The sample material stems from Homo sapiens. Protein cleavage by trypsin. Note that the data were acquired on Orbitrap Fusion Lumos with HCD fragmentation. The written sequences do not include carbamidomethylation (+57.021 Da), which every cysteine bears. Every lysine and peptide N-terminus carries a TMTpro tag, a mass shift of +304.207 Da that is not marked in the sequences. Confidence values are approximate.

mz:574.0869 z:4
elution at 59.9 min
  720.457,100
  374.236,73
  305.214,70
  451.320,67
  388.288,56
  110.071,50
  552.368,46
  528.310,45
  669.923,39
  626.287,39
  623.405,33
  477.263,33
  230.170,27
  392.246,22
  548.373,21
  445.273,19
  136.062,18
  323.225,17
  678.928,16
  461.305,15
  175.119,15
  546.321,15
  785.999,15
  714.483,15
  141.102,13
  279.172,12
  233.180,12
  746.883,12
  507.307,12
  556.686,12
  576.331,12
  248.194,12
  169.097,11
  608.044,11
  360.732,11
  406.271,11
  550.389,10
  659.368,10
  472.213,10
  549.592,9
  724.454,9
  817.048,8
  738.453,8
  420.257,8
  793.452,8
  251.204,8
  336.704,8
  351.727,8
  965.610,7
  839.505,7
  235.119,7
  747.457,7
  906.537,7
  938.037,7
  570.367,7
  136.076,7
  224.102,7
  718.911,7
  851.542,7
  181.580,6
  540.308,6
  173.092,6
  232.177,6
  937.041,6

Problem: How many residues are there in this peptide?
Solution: Residues: 13.

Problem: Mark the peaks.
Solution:
- y1 +K, 451.32
- y2 +T, 552.37
- y3 +A, 623.41
- y4 +P, 720.46
- y4++, 360.73
- y9++, 786.00
- y10+++ +P, 556.69
- y12+++ +PG, 608.04
- b1 +S(+79.97), 472.21
- b3 +PG, 626.29
- b8++, 718.91
- y4-H2O++, 351.73
- y5-H2O, 839.51
- y5-H2O++, 420.26
- b3-H3PO4, 528.31
- b6-H3PO4, 793.45
- b7-H3PO4, 906.54
- b8-H3PO4++, 669.92
- b9-H3PO4++, 738.45
- precursor-H3PO4++++, 549.59
- int(PA-CO), 141.10
- int(PA), 169.10
- int(AT), 173.09
- int(HP), 235.12
- int(KH), 570.37
- int(PALK), 714.48
- int(PALKH), 851.54
- imm(H), 110.07
- intact tag, 305.21

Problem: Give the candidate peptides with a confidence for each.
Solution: S(+79.97)PGPPALKHPATK [secure]